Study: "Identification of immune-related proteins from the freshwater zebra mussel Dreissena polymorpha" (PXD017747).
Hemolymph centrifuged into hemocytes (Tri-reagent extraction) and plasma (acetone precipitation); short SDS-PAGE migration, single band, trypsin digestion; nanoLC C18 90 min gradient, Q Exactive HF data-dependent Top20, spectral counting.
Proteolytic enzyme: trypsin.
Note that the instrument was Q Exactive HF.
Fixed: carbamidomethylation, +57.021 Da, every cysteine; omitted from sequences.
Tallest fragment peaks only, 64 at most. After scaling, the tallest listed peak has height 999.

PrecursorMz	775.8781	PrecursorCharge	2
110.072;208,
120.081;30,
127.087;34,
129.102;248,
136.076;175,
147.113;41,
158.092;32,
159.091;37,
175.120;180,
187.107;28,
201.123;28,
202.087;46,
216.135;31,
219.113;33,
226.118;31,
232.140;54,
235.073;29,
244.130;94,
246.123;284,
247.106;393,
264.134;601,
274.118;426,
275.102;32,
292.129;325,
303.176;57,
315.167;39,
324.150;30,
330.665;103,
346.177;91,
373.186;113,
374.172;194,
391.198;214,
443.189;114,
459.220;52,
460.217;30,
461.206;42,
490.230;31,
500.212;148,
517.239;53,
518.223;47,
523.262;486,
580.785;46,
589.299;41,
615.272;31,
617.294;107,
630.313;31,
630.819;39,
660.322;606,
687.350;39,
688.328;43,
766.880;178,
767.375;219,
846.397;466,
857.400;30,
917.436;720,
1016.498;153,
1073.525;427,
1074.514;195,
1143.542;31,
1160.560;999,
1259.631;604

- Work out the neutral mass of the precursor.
  1549.742 Da, i.e. (m/z − 1.00728) × 2.

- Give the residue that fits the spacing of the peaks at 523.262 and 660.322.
  The match is histidine (H): gap 137.060, residue mass 137.059.

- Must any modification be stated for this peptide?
  Nope.

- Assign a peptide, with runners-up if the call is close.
  #1 QYVSGVAWHGYAGR	99%

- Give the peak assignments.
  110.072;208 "immonium H",
120.081;30 "none",
127.087;34 "none",
129.102;248 "none",
136.076;175 "immonium Y",
147.113;41 "none",
158.092;32 "y1-NH3",
159.091;37 "immonium W",
175.120;180 "y1",
187.107;28 "int VS",
201.123;28 "none",
202.087;46 "none",
216.135;31 "none",
219.113;33 "none",
226.118;31 "int VSG-H2O",
232.140;54 "y2",
235.073;29 "none",
244.130;94 "int VSG",
246.123;284 "none",
247.106;393 "none",
264.134;601 "a2",
274.118;426 "b2-H2O",
275.102;32 "b2-NH3",
292.129;325 "b2",
303.176;57 "y3",
315.167;39 "int SGVA",
324.150;30 "none",
330.665;103 "none",
346.177;91 "none",
373.186;113 "b3-H2O",
374.172;194 "b3-NH3",
391.198;214 "b3",
443.189;114 "none",
459.220;52 "y8^2",
460.217;30 "b4-H2O",
461.206;42 "b4-NH3",
490.230;31 "none",
500.212;148 "none",
517.239;53 "b5-H2O",
518.223;47 "b5-NH3",
523.262;486 "y5",
580.785;46 "y11^2",
589.299;41 "none",
615.272;31 "none",
617.294;107 "b6-NH3",
630.313;31 "y12^2",
630.819;39 "y12^2 iso1",
660.322;606 "y6",
687.350;39 "b7-H2O",
688.328;43 "b7-NH3",
766.880;178 "prec-H2O^2",
767.375;219 "prec-NH3^2",
846.397;466 "y7",
857.400;30 "none",
917.436;720 "y8",
1016.498;153 "y9",
1073.525;427 "y10",
1074.514;195 "none",
1143.542;31 "y11-NH3",
1160.560;999 "y11",
1259.631;604 "y12"

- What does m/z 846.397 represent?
  m/z 846.397 is y7: the last 7 residues (WHGYAGR), charge 1+.